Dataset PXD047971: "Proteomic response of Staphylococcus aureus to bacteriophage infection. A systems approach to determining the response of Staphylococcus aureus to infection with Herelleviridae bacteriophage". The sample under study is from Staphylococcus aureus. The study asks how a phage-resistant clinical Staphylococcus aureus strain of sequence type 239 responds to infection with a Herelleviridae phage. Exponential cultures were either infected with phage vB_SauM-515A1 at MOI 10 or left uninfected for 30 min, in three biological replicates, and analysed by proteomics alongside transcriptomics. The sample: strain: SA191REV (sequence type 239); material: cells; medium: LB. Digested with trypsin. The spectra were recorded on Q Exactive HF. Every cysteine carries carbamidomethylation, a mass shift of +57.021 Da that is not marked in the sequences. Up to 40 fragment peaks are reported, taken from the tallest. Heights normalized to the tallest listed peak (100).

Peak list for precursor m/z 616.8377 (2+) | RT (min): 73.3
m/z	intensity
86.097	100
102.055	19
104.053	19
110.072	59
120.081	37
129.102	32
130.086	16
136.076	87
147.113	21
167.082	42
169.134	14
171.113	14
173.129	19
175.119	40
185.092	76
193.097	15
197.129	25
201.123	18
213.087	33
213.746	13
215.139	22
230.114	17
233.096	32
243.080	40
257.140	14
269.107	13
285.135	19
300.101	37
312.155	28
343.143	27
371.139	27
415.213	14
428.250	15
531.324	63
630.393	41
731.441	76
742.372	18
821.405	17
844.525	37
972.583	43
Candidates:
* EMGALTVGVVTR (firm)
Error: +1.1 ppm | Bond coverage: 6 of 11 | Measured neutral mass: 1231.661 Da
Ions assigned: 86.097 immonium L/I, 102.055 a1+, 104.053 immonium M, 173.129 TV-CO internal, 175.119 y1+, 197.129 LT-H2O internal, 201.123 TV internal, 215.139 LT internal, 233.096 a2+, 243.080 b2-H2O+, 300.101 b3-H2O+, 371.139 b4-H2O+, 531.324 y5+, 630.393 y6+, 731.441 y7+, 844.525 y8+, 972.583 y10+